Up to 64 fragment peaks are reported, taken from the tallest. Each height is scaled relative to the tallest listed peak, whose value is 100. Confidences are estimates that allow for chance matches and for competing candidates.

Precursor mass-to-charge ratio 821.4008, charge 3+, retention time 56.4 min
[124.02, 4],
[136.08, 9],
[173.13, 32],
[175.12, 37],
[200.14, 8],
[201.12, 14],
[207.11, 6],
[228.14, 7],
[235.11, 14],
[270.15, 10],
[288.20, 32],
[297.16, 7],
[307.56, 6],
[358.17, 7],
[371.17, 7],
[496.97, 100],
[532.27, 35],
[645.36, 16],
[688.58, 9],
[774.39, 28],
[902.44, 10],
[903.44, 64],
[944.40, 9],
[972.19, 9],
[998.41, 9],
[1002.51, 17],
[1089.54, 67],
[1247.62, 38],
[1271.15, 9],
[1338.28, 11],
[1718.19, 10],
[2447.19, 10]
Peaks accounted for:
y1	175.12
y2	288.20
y4	532.27
y5	645.36
y6	774.39
y7	903.44
y8	1002.51
y9	1089.54
b2	201.12
b3-H2O	270.15
b10-H2O	944.40
a2	173.13
internal NI-CO	200.14
internal NI	228.14
First choice: SLSAGSDSEQLANISVEELDEIR
Certainty: probable
Close rivals: none found
Elemental formula: C101H168N28O43
Theoretical neutral mass: 2461.1820 Da
Explained intensity: 58%
Cleavages seen: 9 of 22
Protein match: Calcium-binding protein 8 (CALN1, Q9BXU9)
Organism: Homo sapiens
Order not shown by the fragments: S1-L2, S3-I14, D20-E21

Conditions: Source species: Homo sapiens. The enzyme used for digestion was trypsin. The data were collected using HCD fragmentation.